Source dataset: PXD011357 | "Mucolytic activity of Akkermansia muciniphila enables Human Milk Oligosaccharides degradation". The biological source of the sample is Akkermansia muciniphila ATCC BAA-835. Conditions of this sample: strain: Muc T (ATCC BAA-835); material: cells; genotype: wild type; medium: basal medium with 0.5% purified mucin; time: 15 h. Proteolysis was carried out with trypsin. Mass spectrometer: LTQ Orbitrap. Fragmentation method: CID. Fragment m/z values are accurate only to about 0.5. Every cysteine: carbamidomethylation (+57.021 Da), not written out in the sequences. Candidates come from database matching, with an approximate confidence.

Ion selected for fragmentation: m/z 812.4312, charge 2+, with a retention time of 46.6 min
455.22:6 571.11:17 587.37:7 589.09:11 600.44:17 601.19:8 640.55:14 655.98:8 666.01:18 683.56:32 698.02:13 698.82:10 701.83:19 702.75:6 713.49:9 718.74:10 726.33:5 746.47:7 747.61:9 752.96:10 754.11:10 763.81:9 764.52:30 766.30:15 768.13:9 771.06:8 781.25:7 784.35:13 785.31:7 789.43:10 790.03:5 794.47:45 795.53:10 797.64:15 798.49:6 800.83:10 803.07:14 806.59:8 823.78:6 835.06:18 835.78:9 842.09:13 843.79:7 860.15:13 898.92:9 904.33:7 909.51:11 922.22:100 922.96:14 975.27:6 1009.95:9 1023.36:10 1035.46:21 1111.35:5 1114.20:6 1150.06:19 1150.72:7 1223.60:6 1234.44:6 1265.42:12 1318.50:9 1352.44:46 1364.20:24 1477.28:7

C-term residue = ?
Residue: lysine (K).

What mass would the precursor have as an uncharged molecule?
Evaluating 2 × (m/z − 1.00728) gives 1622.848 Da.

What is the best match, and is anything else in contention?
TGLSDDISAYDLILK
Certainty: 99%

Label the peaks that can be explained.
m/z 571.11: b6-18
m/z 589.09: b6
m/z 771.06: b8-18
m/z 803.07: parent-18^2+
m/z 835.06: y7
m/z 842.09: b9-18
m/z 860.15: b9
m/z 904.33: y8-18
m/z 922.22: y8
m/z 1023.36: b10
m/z 1035.46: y9
m/z 1265.42: y11
m/z 1352.44: y12
m/z 1477.28: b14

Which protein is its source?
Type III restriction protein res subunit (Amuc_1522, B2ULF6), residues 495 to 509.

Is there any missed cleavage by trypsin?
Zero missed sites.